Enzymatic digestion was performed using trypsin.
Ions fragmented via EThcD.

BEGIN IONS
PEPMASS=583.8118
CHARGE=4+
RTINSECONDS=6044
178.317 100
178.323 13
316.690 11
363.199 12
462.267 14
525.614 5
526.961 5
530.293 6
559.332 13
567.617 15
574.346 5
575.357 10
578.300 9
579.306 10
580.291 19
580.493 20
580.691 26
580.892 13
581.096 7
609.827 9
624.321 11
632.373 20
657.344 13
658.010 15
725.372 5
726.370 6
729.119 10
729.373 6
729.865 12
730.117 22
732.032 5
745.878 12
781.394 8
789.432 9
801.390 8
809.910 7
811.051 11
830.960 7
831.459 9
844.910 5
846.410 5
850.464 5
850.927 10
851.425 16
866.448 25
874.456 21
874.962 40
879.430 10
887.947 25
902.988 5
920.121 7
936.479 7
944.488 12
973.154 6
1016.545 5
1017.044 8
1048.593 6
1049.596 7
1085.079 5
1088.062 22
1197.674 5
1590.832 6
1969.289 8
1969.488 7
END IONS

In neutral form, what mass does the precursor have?
2331.218 Da, found by subtracting 1.00728 from the m/z and multiplying the difference by 4.

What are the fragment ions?
c(17)^2+: 887.95
c(21)^2+: 1088.06
y(6): 632.37
b(16)^2+ isotope: 851.43
b(16)^3+: 567.62
y(4): 462.27
b(19)^3+: 657.34
z(5): 559.33
c(18)^2+: 944.49
y(3): 363.20
y(6)^2+: 316.69
b(18)^3+: 624.32
b(16)^2+: 850.93
b(17)^2+: 879.43
parent-H2O^4+: 579.31
z(16)^2+ isotope: 831.46
y(15)^2+: 789.43
c(11)^2+: 609.83
b(15)^2+: 801.39
z(20)^2+ isotope: 1017.04
c(15)^2+: 809.91
z(16)^2+: 830.96
z(21)^2+: 1085.08
z(18)^2+: 902.99
z(20)^2+: 1016.55

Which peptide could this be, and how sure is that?
* M[+15.9949]HNISGVPVLHDGDLVGIVTSR, probability 90%

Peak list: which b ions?
b15, b16, b17, b18 and b19.